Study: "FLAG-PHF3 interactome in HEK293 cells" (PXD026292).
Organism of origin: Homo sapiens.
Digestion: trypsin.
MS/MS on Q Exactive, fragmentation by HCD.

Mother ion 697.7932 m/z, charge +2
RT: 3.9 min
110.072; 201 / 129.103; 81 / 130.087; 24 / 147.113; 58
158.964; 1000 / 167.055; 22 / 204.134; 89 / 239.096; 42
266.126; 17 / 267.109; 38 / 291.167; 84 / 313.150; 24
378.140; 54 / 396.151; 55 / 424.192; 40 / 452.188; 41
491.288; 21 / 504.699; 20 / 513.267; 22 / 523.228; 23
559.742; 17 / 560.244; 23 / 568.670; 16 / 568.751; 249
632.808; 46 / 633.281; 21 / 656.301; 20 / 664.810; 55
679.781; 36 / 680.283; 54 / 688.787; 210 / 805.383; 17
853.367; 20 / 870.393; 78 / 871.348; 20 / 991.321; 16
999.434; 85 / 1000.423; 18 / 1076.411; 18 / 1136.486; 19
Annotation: 147.113 is y1, 204.134 is y2, 291.167 is y3, 491.288 is y5, 870.393 is y8, 999.434 is y9, 1136.486 is y10, 568.751 is y10++, 396.151 is b3, 129.103 is y1-H2O, 130.087 is y1-NH3, 853.367 is y8-NH3, 559.742 is y10-H2O++, 560.244 is y10-NH3++, 378.140 is b3-H2O, 688.787 is parent-H2O++, 267.109 is int. EH, 110.072 is immonium H
Peptide call: EEHEQNDSISGK + a sodium ion in place of a proton (+21.982 Da) (site open)
Reliability: 90%
Protein match: PHD finger protein 3 (PHF3, Q92576)
Location: 292-303
Precursor neutral mass: 1393.572 Da